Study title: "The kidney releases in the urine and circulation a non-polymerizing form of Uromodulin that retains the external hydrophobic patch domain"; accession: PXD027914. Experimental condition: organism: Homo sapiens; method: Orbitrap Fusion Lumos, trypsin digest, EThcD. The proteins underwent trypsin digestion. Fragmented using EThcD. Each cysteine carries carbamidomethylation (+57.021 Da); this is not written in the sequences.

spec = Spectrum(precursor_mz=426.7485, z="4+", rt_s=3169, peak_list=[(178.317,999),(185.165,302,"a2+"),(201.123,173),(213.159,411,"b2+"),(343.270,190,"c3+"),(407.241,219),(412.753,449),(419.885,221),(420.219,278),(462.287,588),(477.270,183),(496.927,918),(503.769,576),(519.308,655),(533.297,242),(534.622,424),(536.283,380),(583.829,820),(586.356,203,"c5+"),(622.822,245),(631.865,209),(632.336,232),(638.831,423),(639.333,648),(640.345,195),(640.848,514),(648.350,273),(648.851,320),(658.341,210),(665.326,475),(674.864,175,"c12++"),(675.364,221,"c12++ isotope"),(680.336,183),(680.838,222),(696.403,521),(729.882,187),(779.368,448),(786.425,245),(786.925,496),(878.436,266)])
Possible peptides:
#1 VLLNEKHPEDGVLLK 90%
Modified residues: none
Formula: C77H130N20O23
Monoisotopic mass: 1702.9618 Da
Mass error: +1.8 ppm
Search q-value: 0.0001
Measured neutral mass: 1702.965 Da